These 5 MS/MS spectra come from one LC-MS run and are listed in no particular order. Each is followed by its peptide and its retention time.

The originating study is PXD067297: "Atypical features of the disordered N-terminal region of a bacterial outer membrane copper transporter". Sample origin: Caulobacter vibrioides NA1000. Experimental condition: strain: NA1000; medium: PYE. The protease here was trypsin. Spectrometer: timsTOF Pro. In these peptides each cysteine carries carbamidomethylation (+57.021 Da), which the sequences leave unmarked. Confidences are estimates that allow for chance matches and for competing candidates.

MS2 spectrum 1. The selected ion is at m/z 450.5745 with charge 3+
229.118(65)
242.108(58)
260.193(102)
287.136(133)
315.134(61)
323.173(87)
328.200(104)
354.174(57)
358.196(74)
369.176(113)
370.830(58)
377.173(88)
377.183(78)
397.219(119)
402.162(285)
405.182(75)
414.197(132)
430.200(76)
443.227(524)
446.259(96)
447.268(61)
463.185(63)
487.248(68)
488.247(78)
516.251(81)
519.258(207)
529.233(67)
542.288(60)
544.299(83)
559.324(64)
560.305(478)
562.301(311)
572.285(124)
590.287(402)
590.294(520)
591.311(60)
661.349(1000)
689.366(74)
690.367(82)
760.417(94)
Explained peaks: 260.193: y2 +IK | 446.259: y4 +AD | 560.305: y5 +N | 661.349: y6 +T | 760.417: y7 +V | 328.200: b4 | 443.227: b5 +D | 590.294: b6 +F | 689.366: b7 +V | 488.247: b10^2+ +TNA | 358.196: y3-NH3 | 542.288: y5-H2O | 572.285: b6-H2O | 287.136: b6-NH3^2+ | 562.301: a6 | 229.118: int(DI) | 402.162: int(TNAD) | 414.197: int(NADI)
Candidate sequences:
#1 KGAADFVTNADIK: 0.99
Retention time: 26.2 min

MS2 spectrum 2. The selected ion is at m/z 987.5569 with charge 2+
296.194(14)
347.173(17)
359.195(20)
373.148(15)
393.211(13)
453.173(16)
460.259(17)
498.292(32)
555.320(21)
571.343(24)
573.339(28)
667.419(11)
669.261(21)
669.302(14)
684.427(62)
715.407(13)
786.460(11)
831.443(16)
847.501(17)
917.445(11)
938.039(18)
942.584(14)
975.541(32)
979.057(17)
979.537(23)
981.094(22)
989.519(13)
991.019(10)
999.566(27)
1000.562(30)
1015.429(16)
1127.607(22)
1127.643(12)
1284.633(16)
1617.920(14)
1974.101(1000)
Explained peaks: 347.173: y3 +DGR | 460.259: y4 +L | 573.339: y5 +L | 715.407: y7 +AA | 999.566: y10 +GLN | 1127.607: y11 +Q | 359.195: b3 +TKE | 571.343: b5 +LV | 684.427: b6 +I | 847.501: b7 +Y | 975.541: b8 +Q | 555.320: y5-H2O | 667.419: b6-NH3 | 1127.643: b10-H2O | 979.057: prec-NH3^2+ | 1974.101: prec | 1000.562: y10 M+1
Candidate sequences:
#1 TKELVIYQGLNAALLDGR: 0.99
Retention time: 46.0 min

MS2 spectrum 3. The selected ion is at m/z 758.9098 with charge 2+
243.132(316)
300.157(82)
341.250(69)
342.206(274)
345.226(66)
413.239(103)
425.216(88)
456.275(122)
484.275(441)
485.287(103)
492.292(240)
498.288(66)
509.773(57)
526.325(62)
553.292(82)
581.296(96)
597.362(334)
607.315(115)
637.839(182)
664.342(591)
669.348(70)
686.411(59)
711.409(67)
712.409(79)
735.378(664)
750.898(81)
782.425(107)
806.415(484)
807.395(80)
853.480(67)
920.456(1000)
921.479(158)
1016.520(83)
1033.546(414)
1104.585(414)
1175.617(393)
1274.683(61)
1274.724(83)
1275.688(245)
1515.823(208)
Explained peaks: 345.226: y3 +VAR | 492.292: y4 +F | 607.315: y5 +D | 664.342: y6 +G | 735.378: y7 +A | 806.415: y8 +A | 920.456: y9 +N | 1033.546: y10 +L | 1104.585: y11 +A | 1175.617: y12 +A | 1274.683: y13 +V | 637.839: y13^2+ | 243.132: b2 +IE | 342.206: b3 +V | 413.239: b4 +A | 484.275: b5 +A | 597.362: b6 +L | 711.409: b7 +N | 853.480: b9 +AA | 1016.520: y10-NH3 | 300.157: int(EVA)
Candidate sequences:
#1 IEVAALNAAGDFVAR: 0.99
Retention time: 43.4 min

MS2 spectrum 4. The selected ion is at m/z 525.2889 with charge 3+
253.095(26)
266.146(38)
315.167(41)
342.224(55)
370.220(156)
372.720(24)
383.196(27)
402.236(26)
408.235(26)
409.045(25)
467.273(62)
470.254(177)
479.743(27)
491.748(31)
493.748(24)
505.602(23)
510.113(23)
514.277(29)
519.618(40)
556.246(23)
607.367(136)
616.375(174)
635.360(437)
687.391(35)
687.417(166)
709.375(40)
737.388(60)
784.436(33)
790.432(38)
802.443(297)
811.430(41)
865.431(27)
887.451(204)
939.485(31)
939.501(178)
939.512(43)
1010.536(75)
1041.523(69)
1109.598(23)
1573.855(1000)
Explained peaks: 616.375: y5 | 687.417: y6 +A | 802.443: y7 +D | 939.501: y8 +H | 470.254: y8^2+ | 1010.536: y9 +A | 709.375: y14^2+ | 370.220: b4 | 467.273: b5 +P | 635.360: b7 +PA | 887.451: b9 +HD | 479.743: b10^2+ +A | 784.436: y7-H2O | 1041.523: b11-H2O | 342.224: a4 | 607.367: a7 | 519.618: prec-NH3^3+ | 1573.855: prec | 253.095: int(HD)
Candidate sequences:
#1 RAAAPPAHDATLVQR: 0.99
Retention time: 14.6 min

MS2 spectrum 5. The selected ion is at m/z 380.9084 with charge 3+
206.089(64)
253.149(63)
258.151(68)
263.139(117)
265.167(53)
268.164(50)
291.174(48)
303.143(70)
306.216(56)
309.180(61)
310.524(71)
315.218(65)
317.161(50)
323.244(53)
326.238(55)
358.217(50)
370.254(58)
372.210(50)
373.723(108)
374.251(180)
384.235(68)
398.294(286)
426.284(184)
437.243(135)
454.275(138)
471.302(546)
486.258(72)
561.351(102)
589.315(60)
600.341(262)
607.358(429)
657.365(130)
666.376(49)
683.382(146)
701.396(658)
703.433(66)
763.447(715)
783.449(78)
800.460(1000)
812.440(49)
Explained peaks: 374.251: y3 +AKR | 471.302: y4 +P | 600.341: y5 +E | 701.396: y6 +T | 800.460: y7 +V | 384.235: b7^2+ | 454.275: y4-NH3 | 683.382: y6-H2O | 323.244: b3-H2O
Candidate sequences:
#1 VLKVTEPAKR: 0.99
Retention time: 12.8 min